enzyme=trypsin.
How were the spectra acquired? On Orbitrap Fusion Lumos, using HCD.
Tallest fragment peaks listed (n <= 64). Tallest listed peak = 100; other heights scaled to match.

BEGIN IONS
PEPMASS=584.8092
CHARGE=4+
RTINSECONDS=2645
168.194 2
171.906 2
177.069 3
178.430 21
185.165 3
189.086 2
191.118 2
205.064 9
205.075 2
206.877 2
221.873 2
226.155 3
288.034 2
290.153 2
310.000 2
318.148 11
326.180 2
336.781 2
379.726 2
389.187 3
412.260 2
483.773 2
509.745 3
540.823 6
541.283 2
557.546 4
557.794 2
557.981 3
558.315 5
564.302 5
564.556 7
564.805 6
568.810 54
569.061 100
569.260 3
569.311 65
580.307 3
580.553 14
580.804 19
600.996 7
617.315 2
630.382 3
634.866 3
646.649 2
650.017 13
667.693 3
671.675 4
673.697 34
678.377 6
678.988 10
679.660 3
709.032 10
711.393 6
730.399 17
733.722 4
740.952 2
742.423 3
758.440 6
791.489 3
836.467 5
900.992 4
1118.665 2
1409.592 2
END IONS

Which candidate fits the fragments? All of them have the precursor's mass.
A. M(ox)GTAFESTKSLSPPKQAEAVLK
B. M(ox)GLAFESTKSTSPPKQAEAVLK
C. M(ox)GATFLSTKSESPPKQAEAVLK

M(ox)GLAFESTKSTSPPKQAEAVLK, choice B.

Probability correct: 99%
Marked peaks:
y6	630.38
y7	758.44
y7++	379.73
y10++	540.82
y12++	634.87
y13++	678.38
y14++	742.42
y16++	836.47
y16+++	557.98
y17++	900.99
y17+++	601.00
y18+++	650.02
y19+++	673.70
y20+++	711.39
y21+++	730.40
b2	205.06
b3	318.15
b4	389.19
a2	177.07
a3	290.15
prec-CH4SO++++	568.81
prec-H2O++++	580.31
prec-NH3++++	580.55
y16+++ M+1	558.32
prec-CH4SO++++ M+1	569.06
prec-CH4SO++++ M+2	569.31
prec-NH3++++ M+1	580.80